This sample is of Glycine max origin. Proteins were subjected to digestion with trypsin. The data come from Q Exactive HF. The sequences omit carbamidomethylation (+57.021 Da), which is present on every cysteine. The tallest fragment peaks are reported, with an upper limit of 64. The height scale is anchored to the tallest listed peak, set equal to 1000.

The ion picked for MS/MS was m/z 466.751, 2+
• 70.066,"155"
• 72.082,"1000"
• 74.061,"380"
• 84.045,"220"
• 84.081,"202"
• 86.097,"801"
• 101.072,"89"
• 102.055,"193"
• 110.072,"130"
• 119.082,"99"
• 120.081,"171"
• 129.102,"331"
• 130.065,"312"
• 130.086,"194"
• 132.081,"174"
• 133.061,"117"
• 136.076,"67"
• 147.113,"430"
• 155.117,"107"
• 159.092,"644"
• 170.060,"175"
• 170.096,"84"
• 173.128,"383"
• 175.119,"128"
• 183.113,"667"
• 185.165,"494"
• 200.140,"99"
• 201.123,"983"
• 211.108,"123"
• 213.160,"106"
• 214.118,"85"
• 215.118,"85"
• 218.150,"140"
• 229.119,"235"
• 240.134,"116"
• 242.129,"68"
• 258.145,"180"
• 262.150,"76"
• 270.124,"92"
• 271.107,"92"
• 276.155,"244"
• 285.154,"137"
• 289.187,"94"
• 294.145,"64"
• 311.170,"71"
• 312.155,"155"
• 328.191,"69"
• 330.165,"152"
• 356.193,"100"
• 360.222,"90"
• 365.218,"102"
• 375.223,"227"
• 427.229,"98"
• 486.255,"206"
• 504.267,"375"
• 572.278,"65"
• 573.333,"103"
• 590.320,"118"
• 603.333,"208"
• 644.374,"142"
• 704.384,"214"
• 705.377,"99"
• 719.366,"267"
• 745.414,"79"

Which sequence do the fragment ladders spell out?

Precursor neutral mass is 931.487 Da (m/z 466.751, charge state 2+).

y-ion series, C-terminus onward, starting at 19.018 (water plus a proton):
y1 147.113: +128.095 = K
y2 276.155: +129.042 = E
y3 375.223: +99.068 = V
y4 504.267: +129.044 = E
y5 603.333: +99.066 = V
y6 704.384: +101.051 = T
Delta (MH+ - last y): 228.11 = a gap that fits D + L/I, or E + V, or M + P (order open)

b fragments, read from the N-terminus, starting with one proton (1.007):
b2 229.119: +228.112 = a gap that fits D + L/I, or E + V, or M + P (order open)
b3 330.165: +101.046 = T

Together the steps give [228.112]TVEVEK, with each open stretch written as its mass.

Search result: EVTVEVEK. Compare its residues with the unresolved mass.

228.112 Da is EV, whose residues add up to 228.111.
Whole peptide: calculated 931.486 Da, measured 931.487.

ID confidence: secure, 99%
Explained peaks: y1 = 147.113, y2 = 276.155, y3 = 375.223, y4 = 504.267, y5 = 603.333, y6 = 704.384, b2 = 229.119, b3 = 330.165, y1-H2O = 129.102, y1-NH3 = 130.086, y2-H2O = 258.145, y4-H2O = 486.255, b2-H2O = 211.108, b3-H2O = 312.155, a1 = 102.055, a2 = 201.123, Imm-V = 72.082, Imm-T = 74.061, Imm-E-H2O = 84.045, Imm-K-NH3 = 84.081
Likely also present: WTAAAAAAAK/2 at m/z 466.25, with y2 = 218.150, y3 = 289.187, y4 = 360.222, b6 = 572.278, y7 = 573.333, y8 = 644.374